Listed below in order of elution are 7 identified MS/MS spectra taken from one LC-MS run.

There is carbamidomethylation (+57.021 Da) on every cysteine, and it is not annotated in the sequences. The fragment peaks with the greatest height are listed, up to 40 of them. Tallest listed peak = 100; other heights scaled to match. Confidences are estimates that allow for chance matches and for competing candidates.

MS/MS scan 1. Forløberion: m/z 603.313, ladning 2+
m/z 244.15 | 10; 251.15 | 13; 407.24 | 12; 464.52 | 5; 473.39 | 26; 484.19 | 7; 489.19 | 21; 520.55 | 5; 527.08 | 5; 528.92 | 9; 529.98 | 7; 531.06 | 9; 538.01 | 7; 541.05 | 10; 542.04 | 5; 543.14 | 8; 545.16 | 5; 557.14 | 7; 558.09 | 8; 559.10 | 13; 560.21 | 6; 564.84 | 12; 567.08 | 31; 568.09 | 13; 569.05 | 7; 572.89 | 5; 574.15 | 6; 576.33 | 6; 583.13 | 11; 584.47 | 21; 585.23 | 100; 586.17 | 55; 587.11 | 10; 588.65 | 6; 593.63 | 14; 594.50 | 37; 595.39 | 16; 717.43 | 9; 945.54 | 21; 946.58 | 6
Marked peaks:
* 717.43 = y6+
* 945.54 = y8+ +NN
* 473.39 = y8++
* 538.01 = y9++ +E
* 489.19 = b4+
* 407.24 = y7-H2O++
* 528.92 = y9-H2O++
* 585.23 = b5-NH3+
* 594.50 = precursor-H2O++
* 946.58 = y8+ iso1
Rank 1: MENNIDTLKK
Match confidence: 0.98
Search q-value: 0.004 | Stretches of unproven order: I5-K10

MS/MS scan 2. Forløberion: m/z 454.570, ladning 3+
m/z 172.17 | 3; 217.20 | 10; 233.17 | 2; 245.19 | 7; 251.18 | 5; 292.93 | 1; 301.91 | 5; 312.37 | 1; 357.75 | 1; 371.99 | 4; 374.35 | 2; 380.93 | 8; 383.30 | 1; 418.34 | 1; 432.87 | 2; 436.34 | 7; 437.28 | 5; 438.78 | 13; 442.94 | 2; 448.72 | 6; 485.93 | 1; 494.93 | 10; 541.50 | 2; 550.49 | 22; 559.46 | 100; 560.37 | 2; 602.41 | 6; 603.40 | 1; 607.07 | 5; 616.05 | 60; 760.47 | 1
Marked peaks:
* 494.93 = y9++
* 559.46 = y10++ +E
* 616.05 = y11++ +L
* 245.19 = b2+ +ML
* 550.49 = y10-H2O++
* 607.07 = y11-H2O++
* 217.20 = a2+
* 448.72 = precursor-H2O+++
Rank 1: MLELDGTPTKEK
Match confidence: 0.90
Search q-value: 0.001 | Stretches of unproven order: L4-K12

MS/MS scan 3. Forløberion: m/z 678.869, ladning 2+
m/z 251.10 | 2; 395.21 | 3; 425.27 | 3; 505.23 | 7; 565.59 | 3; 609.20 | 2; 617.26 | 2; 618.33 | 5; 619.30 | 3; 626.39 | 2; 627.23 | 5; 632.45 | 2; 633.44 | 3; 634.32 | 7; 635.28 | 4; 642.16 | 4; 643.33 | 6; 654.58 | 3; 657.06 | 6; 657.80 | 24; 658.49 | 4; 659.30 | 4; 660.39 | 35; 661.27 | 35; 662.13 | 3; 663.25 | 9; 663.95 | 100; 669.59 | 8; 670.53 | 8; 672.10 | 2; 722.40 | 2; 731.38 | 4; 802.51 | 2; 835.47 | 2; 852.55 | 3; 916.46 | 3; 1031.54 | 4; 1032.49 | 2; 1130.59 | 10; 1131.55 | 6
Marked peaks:
* 505.23 = y4+
* 618.33 = y5+ +I
* 731.38 = y6+ +L
* 802.51 = y7+ +A
* 916.46 = y8+ +N
* 1031.54 = y9+ +D
* 1130.59 = y10+ +V
* 626.39 = b6+
* 852.55 = b8+ +LI
* 722.40 = b7-NH3+
* 835.47 = b8-NH3+
* 669.59 = precursor-H2O++
* 1032.49 = y9+ iso1
* 1131.55 = y10+ iso1
Rank 1: IIVDNALINDEK
Match confidence: 0.90
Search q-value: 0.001 | Stretches of unproven order: N9-K12

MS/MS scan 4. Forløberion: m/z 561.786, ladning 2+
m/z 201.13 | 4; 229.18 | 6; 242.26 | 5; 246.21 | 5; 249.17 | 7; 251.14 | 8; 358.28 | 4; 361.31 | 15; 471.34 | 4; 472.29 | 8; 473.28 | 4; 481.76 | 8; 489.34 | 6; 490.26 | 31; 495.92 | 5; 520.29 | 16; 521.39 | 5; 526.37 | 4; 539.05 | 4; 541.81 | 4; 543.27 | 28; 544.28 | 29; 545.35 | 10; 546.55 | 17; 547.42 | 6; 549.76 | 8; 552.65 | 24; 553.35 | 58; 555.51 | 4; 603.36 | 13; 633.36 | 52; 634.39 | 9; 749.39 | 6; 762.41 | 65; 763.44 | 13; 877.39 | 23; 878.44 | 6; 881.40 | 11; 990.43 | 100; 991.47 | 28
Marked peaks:
* 246.21 = y2+ +LN
* 361.31 = y3+ +D
* 490.26 = y4+ +E
* 603.36 = y5+ +L
* 881.40 = y7+ +DY
* 242.26 = b2+ +LK
* 520.29 = b4+ +DY
* 633.36 = b5+ +L
* 762.41 = b6+ +E
* 877.39 = b7+ +D
* 990.43 = b8+ +L
* 229.18 = y2-NH3+
* 472.29 = y4-H2O+
* 749.39 = y6-NH3+
* 552.65 = precursor-H2O++
* 521.39 = b4+ iso1
* 634.39 = b5+ iso1
* 763.44 = b6+ iso1
* 878.44 = b7+ iso1
Rank 1: LKDYLEDLN
Match confidence: 0.99
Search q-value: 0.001 | Stretches of unproven order: L1-K2, D3-Y4

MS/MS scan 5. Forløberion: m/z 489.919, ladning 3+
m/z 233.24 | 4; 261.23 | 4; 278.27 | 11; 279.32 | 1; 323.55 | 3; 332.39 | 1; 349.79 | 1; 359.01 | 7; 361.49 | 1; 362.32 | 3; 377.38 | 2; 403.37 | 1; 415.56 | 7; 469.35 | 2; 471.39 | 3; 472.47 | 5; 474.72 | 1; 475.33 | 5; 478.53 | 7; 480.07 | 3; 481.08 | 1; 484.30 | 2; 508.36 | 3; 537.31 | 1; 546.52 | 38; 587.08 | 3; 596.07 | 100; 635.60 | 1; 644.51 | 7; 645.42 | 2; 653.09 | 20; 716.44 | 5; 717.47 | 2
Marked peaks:
* 508.36 = y4+
* 716.44 = y6+ +AH
* 546.52 = y9++ +DFI
* 596.07 = y10++ +V
* 653.09 = y11++ +N
* 278.27 = b2+ +YN
* 261.23 = b2-NH3+
* 475.33 = b4-NH3+
* 717.47 = y6+ iso1
Rank 1: YNVDFIAHSFVR
Match confidence: 0.99
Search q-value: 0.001 | Stretches of unproven order: D4-I6, A7-H8, S9-R12

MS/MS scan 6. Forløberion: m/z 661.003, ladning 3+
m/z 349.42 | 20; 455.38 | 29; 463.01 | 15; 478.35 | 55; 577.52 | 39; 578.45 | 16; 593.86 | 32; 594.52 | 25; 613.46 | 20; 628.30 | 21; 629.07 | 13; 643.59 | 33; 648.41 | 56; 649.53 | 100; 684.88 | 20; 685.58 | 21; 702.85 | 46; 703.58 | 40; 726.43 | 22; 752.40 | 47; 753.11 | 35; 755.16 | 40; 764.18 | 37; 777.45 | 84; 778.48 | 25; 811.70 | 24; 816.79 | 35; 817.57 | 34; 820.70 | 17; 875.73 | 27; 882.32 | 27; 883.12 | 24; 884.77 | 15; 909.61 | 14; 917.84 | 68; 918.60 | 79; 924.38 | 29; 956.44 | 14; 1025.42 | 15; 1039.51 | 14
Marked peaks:
* 349.42 = y3+ +MAK
* 478.35 = y4+ +E
* 577.52 = y5+ +V
* 648.41 = y6+ +A
* 777.45 = y7+ +E
* 463.01 = y8++ +F
* 628.30 = y11++ +TET
* 684.88 = y12++ +L
* 764.18 = y14++ +GT
* 820.70 = y15++ +I
* 884.77 = y16++ +Q
* 455.38 = b4+
* 613.46 = b6+ +GT
* 956.44 = b9+ +LTE
* 702.85 = b13++
* 752.40 = b14++ +V
* 816.79 = b15++ +E
* 917.84 = b17++ +MA
* 811.70 = y15-H2O++
* 875.73 = y16-H2O++
* 593.86 = b11-H2O++
* 726.43 = b7+ or y13-H2O++
* 578.45 = y5+ iso1
* 778.48 = y7+ iso1
Rank 1: VNQIGTLTETFEAVEMAK
Match confidence: 0.99
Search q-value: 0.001 | Stretches of unproven order: V1-N2, G5-T6, T8-E9, M16-A17

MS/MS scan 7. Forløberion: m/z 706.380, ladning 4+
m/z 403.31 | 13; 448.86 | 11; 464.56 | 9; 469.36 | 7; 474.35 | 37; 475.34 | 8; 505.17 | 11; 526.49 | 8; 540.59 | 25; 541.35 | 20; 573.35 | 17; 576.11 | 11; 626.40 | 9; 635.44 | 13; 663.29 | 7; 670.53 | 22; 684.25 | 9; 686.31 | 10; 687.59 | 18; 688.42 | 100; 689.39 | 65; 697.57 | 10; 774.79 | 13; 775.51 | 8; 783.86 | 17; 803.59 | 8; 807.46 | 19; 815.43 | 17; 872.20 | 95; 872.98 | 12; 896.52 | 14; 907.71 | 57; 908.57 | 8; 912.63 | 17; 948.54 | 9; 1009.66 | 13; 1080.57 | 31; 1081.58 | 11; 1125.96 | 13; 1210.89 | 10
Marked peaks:
* 403.31 = y3+ +IDR
* 474.35 = y4+ +A
* 573.35 = y5+ +V
* 815.43 = y7+ +NQ
* 872.20 = y16++
* 907.71 = y17++ +A
* 896.52 = b8+
* 448.86 = b8++
* 1009.66 = b9+ +I
* 1080.57 = b10+ +A
* 803.59 = b15++
* 912.63 = b17++ +MS
* 1125.96 = b21++
* 1210.89 = b23++ +VA
* 475.34 = y4+ iso1
* 1081.58 = b10+ iso1
Rank 1: AIENIKNIIAPELEGMSALNQVAIDR
Match confidence: 0.99
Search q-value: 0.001 | Stretches of unproven order: A1-I8, P11-G15, M16-S17, A18-L19, N20-Q21, I24-R26

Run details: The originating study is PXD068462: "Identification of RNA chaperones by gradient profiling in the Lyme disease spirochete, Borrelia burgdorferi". The sample originates from Borreliella burgdorferi. Gradient profiling of Borrelia burgdorferi lysate on a glycerol gradient to find RNA-binding proteins that co-sediment with small RNAs and nascent mRNAs. Proteins in each gradient fraction of one lysate were identified by label-free LC-MS/MS; candidate proteins were then tested for RNA chaperone activity in vitro. The sample: run type: fraction series; strain: B31-5A4; material: cell lysate; medium: BSK-II medium; extract: glycerol gradient 10-40% fraction; fraction: fraction 5. Proteolysis was carried out with trypsin. Instrument: LTQ Orbitrap Velos; fragmentation: CID. Expect fragment mass errors of up to 0.5 m/z.